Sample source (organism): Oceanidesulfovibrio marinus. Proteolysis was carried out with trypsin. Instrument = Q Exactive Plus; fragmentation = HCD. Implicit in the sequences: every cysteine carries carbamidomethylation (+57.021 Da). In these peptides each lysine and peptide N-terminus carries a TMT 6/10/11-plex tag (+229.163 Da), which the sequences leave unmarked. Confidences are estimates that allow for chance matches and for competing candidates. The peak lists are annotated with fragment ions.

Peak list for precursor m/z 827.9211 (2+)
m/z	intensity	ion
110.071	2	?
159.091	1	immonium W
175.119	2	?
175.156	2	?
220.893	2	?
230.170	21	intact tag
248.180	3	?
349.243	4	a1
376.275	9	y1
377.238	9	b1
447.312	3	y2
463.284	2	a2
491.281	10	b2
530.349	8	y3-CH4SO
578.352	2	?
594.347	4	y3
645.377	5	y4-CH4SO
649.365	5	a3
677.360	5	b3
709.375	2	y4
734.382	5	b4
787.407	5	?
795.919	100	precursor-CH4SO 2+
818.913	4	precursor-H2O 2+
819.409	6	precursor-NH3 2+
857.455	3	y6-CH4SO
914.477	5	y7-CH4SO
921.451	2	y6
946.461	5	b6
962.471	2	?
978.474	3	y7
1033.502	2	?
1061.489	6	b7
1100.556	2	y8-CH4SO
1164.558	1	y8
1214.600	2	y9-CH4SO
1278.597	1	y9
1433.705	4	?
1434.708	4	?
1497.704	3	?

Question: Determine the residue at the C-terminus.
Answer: Residue: lysine (K).

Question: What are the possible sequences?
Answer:
#1 FNWGPDDM[Oxidation]AK | secure, 99%

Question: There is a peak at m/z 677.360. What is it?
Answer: At m/z 677.360 the ion is b3, which denotes the first 3 residues (FNW), charge 1+.

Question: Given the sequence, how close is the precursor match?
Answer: The deviation from the calculated m/z of 827.9186 is +3.0 ppm.

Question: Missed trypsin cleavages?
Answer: Zero.